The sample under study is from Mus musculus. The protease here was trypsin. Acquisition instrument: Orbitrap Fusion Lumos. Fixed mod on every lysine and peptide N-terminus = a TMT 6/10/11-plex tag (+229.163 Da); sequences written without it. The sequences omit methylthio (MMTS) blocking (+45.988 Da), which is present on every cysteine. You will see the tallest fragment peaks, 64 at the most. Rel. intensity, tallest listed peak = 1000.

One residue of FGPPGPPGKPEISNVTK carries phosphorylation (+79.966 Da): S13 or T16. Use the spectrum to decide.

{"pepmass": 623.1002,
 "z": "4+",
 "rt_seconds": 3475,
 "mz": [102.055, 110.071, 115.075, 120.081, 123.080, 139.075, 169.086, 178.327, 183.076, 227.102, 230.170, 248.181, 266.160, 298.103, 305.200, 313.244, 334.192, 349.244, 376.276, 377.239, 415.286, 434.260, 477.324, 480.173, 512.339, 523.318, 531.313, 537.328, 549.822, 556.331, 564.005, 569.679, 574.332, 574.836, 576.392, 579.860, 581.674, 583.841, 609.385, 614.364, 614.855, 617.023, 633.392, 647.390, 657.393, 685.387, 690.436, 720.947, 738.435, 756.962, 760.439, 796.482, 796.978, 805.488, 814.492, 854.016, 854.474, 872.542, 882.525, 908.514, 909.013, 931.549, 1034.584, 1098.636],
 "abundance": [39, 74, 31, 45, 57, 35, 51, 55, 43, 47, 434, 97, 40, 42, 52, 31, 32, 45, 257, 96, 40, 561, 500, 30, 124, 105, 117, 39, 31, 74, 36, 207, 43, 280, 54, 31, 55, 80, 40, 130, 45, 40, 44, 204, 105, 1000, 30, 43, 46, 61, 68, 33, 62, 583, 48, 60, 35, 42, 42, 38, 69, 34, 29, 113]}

Localization to S13 is in line with y2 at 477.324, y3 at 576.392 and y4 at 690.436; localization to T16 is not. The modified site is S13, giving FGPPGPPGKPEIS(ph)NVTK.

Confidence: near certain, 99%
Fragment assignments:
685.387: b5
805.488: y11-H3PO4++
434.260: b2
477.324: y2
230.170: intact tag
376.276: y1
647.390: b9++
512.339: int(PGK)
531.313: b3
1098.636: y8-H3PO4
657.393: a5
377.239: b1
909.013: b14-H3PO4++ 13C
760.439: b11++
756.962: y10-H3PO4++
854.016: y12-H3PO4++
576.392: y3
227.102: int(PE)
738.435: int(PGKPE)
349.244: a1
120.081: imm F
882.525: y13-H3PO4++
872.542: y6-H3PO4
415.286: int(GK)
102.055: imm E
908.514: b14-H3PO4++
854.474: y11++
549.822: y8-H3PO4++
690.436: y4